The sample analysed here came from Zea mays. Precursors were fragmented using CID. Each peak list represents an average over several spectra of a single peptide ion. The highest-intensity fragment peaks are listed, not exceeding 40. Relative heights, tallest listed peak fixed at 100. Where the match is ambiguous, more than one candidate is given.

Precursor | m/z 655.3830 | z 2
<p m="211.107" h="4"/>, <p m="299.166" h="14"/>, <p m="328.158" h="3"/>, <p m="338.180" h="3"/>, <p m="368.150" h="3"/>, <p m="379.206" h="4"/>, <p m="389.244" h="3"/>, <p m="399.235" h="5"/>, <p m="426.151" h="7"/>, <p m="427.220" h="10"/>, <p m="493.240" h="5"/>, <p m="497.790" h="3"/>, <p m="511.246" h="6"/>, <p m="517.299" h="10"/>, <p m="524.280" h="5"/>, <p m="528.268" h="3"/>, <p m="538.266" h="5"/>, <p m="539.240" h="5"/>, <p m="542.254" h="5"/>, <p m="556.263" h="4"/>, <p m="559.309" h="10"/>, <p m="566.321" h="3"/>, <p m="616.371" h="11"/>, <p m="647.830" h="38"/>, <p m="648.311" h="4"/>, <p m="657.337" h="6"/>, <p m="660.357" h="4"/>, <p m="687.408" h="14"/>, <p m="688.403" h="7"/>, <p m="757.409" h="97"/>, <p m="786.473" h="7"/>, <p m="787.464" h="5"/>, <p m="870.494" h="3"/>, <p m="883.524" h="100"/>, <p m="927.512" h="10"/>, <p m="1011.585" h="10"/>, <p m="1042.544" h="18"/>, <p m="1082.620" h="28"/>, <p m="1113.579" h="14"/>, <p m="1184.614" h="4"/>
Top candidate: VQAQPVAVGATIR
How sure: 99%
Modifications: none; Explained intensity: 48%; Residues whose order the peaks leave open: V1-Q2, G9-A10, T11-R13
Peak identities:
b2-NH3+ 211.107
b3+ 299.166
QAQ internal 328.158
y3+ 389.244
a4+ 399.235
b4+ 427.220
y10-NH3++ 497.790
y5+ 517.299
b5+ 524.280
y6+ 616.371
y7+ 687.408
y7+ 13C 688.403
y8+ 786.473
y8+ 13C 787.464
y9+ 883.524
y10+ 1011.585
y11+ 1082.620